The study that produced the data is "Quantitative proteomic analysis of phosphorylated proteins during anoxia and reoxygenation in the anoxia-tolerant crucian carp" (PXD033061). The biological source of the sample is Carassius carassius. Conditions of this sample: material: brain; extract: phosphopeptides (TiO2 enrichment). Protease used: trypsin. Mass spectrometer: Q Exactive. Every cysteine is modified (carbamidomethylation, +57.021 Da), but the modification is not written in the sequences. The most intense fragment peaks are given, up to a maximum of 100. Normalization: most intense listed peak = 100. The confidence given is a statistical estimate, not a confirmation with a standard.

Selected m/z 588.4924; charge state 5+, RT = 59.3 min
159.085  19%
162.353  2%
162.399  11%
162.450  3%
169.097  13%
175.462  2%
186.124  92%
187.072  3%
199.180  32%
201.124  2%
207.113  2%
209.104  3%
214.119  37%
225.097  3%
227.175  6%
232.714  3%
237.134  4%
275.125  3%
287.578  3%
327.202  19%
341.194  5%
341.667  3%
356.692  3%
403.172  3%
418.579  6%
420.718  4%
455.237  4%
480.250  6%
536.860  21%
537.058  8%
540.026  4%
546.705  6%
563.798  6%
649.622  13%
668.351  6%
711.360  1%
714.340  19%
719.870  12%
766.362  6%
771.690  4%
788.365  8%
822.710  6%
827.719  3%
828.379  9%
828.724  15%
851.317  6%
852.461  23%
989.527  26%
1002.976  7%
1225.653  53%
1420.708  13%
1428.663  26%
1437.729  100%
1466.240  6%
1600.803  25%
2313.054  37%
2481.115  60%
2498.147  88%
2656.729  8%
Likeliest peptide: NVIIWGN(+0.98)HSSTQYPDVHHAIVNNHGK - 0.50; NVIIWGNHSSTQ(+0.98)YPDVHHAIVNNHGK - 0.40
These differ only in where the modification sits.
From protein: Malate dehydrogenase (LOC113046895, A0A6P6JXP0)
Interpreted peaks for the first candidate:
1437.73,y13
186.12,a2
2481.12,y22-H2O
1225.65,y11
214.12,b2
2313.05,y21
199.18,internal II-CO
989.53,y9
1600.80,y14
852.46,y8
714.34,y19+++
327.20,b3
828.72,b22+++
1420.71,y13-NH3
563.80,y10++
227.18,internal II
668.35,y6
341.19,y3
455.24,y4
237.13,internal VH
771.69,y21+++
275.13,internal HH
209.10,internal HA
225.10,internal HS